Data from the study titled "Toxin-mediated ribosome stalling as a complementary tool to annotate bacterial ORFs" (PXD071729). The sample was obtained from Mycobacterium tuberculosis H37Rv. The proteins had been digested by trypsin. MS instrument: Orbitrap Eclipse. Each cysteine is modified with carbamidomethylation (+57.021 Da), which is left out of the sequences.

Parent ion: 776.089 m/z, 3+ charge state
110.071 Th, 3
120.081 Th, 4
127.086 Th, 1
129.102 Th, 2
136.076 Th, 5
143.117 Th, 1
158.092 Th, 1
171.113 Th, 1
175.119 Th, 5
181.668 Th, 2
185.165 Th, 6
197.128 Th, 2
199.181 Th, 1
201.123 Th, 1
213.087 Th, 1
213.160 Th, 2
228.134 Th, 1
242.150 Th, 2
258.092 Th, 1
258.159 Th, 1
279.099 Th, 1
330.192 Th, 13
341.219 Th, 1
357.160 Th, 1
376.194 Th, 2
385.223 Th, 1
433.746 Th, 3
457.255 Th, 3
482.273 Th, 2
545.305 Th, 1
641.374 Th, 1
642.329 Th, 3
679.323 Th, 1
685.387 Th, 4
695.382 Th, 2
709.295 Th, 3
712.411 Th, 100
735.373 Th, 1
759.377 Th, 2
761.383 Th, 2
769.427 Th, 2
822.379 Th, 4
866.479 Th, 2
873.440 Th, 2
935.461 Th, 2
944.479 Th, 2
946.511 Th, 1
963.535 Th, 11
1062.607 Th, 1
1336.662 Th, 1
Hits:
1. AAVVAYETAFAAVVPPPQIAANR: 90%
Formula: C107H168N28O30
Share of listed intensity explained: 19%
Protein's organism: Mycobacterium tuberculosis
Peak identities:
* 120.081 = Imm-F
* 136.076 = Imm-Y
* 158.092 = y1-17
* 175.119 = y1
* 242.150 = b3
* 341.219 = b4
* 385.223 = y7^2+
* 433.746 = y8^2+
* 482.273 = y9^2+
* 769.427 = y7
* 866.479 = y8
* 946.511 = y9-17
* 963.535 = y9
* 1062.607 = y10